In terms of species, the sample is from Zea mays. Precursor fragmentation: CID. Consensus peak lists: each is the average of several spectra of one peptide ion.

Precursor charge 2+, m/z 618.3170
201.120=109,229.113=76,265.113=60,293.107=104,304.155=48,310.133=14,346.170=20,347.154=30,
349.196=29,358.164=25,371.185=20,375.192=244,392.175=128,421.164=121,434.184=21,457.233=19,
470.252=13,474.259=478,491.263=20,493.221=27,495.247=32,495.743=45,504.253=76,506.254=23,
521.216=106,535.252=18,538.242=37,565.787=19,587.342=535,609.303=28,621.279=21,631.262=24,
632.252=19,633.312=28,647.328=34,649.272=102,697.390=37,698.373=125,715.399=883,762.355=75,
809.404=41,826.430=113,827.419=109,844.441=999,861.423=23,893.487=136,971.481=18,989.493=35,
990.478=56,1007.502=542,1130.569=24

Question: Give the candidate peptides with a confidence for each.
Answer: {"DLYEQIVAER": 0.99}

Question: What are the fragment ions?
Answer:
* 844.441 = y7
* 715.399 = y6
* 1007.502 = y8
* 587.342 = y5
* 474.259 = y4
* 375.192 = y3
* 392.175 = b3
* 698.373 = y6-NH3
* 421.164 = internal-YEQ
* 826.430 = y7-H2O
* 827.419 = y7-NH3
* 201.120 = a2
* 521.216 = b4
* 293.107 = internal-YE
* 649.272 = b5
* 229.113 = b2
* 504.253 = y8²⁺
* 762.355 = b6
* 265.113 = internal-YE-CO
* 990.478 = y8-NH3
* 304.155 = y2
* 495.743 = y8-NH3²⁺
* 697.390 = y6-H2O
* 989.493 = y8-H2O
* 495.247 = y8-H2O²⁺
* 349.196 = y6-H2O²⁺
* 609.303 = precursor-H2O²⁺
* 493.221 = a4
* 358.164 = y3-NH3
* 631.262 = b5-H2O
* 861.423 = b7
* 621.279 = a5
* 371.185 = internal-EQI
* 457.233 = y4-NH3
* 632.252 = b5-NH3
* 470.252 = internal-EQIV